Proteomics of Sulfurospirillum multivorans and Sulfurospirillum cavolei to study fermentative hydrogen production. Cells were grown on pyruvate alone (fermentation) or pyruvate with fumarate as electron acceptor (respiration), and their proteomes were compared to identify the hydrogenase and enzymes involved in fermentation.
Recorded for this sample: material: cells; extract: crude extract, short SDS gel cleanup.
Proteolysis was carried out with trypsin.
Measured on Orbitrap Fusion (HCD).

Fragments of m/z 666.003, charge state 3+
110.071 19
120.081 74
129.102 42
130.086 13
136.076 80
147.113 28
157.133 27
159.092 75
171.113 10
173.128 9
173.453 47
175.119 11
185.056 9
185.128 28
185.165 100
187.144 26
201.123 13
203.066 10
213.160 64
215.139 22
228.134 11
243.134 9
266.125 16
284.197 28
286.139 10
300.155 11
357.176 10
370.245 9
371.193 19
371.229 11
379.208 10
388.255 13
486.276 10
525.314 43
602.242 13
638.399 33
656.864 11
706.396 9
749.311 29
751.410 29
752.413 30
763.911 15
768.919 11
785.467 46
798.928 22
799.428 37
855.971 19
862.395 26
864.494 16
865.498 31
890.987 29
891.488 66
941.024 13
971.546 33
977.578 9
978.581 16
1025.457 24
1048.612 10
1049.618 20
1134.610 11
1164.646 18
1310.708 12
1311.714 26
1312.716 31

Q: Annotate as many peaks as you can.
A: y1 (147.113) | y3 (388.255) | y4 (525.314) | y5 (638.399) | y6 (785.467) | y7 (971.546) | y7++ (486.276) | y8 (1134.610) | b5 (602.242) | b6 (749.311) | b7 (862.395) | b8 (1025.457) | y1-H2O (129.102) | y1-NH3 (130.086) | y3-H2O (370.245) | y3-NH3 (371.229) | a2 (203.066) | IHQ internal (379.208) | immonium H (110.071) | immonium F (120.081) | immonium Y (136.076) | immonium W (159.092)

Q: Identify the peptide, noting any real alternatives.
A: DDENKFIYWFIHQLK, 99%
Apparently also in the isolation window: IVAIADVFDALISTRPYK (3+), giving b2 (213.160) | b3 (284.197) | y6 (751.410) | y7 (864.494) | y8 (977.578) | y9 (1048.612) | y11 (1310.708)